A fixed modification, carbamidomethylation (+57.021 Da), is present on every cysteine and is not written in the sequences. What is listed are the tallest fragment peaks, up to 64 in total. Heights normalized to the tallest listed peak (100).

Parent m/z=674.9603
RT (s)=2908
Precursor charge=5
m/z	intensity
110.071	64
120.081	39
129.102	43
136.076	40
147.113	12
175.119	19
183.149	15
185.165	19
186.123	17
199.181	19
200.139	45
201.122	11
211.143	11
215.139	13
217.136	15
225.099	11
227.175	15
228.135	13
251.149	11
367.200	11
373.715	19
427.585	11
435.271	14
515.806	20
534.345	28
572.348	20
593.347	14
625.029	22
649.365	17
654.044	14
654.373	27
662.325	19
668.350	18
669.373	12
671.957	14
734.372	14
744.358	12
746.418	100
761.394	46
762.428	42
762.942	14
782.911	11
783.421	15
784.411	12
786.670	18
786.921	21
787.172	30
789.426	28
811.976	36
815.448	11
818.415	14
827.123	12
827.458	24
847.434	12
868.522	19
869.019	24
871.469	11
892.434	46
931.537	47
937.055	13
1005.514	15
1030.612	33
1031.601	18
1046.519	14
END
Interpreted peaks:
y1 +R	175.119
y3 +IF	435.271
y4 +V	534.345
y5 +D	649.365
y6 +P	746.418
y6++	373.715
y8 +GK	931.537
y9 +V	1030.612
y9++	515.806
y10++ +L	572.348
y11+++ +H	427.585
y14++ +SVG	762.428
y15++ +V	811.976
y16++ +L	868.522
y17++ +H	937.055
y17+++	625.029
y18+++ +S	654.044
y21+++ +ENY	789.426
y22+++ +L	827.123
b2 +NL	228.135
b5 +YRD	662.325
b6 +V	761.394
b7 +M	892.434
b8 +L	1005.514
b6-NH3	744.358
a2	200.139
internal-GK	186.123
internal-SH	225.099
internal-HL	251.149
imm H	110.071
imm F	120.081
imm Y	136.076
y18+++ isotope	654.373
y22+++ isotope	827.458
y16++ isotope	869.019
ID: NLYRDVMLENYSHLVSVGHLVGKPDVIFR
Conf.: 99%
Modifications: none
Elemental formula: C153H240N42O42S
Precursor error: -0.1 ppm
Bond coverage: 19 of 28
Observed mass: 3369.765 Da

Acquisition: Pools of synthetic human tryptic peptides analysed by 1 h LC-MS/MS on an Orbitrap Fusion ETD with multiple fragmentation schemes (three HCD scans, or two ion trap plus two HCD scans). Recorded for this sample: run type: standard. The fragmentation method was HCD. The sample consists of synthetic peptides.